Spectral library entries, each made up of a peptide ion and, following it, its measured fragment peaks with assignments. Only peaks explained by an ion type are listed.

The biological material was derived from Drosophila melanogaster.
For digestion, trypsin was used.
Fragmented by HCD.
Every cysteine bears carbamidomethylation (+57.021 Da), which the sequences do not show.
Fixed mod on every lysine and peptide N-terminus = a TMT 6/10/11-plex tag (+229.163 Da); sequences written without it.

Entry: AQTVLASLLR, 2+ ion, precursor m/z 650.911
112.087 7 imm R-NH3
158.093 19 y1-NH3
159.077 6 internal AS
173.129 11 internal TV-CO
175.119 100 y1
201.124 17 internal TV
230.170 87 intact tag
254.150 10 internal LAS-H2O
271.177 15 y2-NH3
272.161 7 internal LAS
273.213 23 a1
288.203 8 y2
301.208 29 b1
401.271 7 a2
429.267 25 b2
502.320 8 a3
512.305 6 b3-H2O
530.315 35 b3
559.356 8 y5
601.389 8 a4
629.384 64 b4
641.909 8 precursor-H2O++
672.442 13 y6
742.468 48 b5
771.512 13 y7
813.505 33 b6
872.557 26 y8
882.527 33 b7-H2O
900.538 37 b7
995.610 15 b8-H2O
1000.617 31 y9
1013.625 6 b8
Conf.: 99%

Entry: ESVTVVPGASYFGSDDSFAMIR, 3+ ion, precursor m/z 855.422
120.081 40 imm F
136.076 54 imm Y
155.082 37 internal PG
158.093 4 y1-NH3
175.119 35 y1
205.098 4 internal FG
216.098 4 internal GAS
223.108 11 internal SY-CO
226.119 24 internal PGA
230.171 23 intact tag
251.104 4 internal SY
271.177 5 y2-NH3
288.204 9 y2
306.146 5 internal SFA
313.151 13 internal PGAS
359.214 10 b1
402.218 4 y3-NH3
419.245 8 y3
446.246 17 b2
490.282 9 y4
517.321 10 a3
545.315 22 b3
628.353 32 b4-H2O
637.352 10 y5
646.363 81 b4
717.437 17 a5
724.383 41 y6
727.421 29 b5-H2O
745.432 100 b5
816.507 9 a6
839.409 26 y7
844.501 90 b6
954.436 11 y8
1041.469 13 y9
1098.491 52 y10
1156.643 5 b10
1227.550 6 y11-H2O
1245.561 40 y11
1408.628 11 y12
1495.653 10 y13
1623.707 5 y15
1720.764 9 y16
Conf.: 99%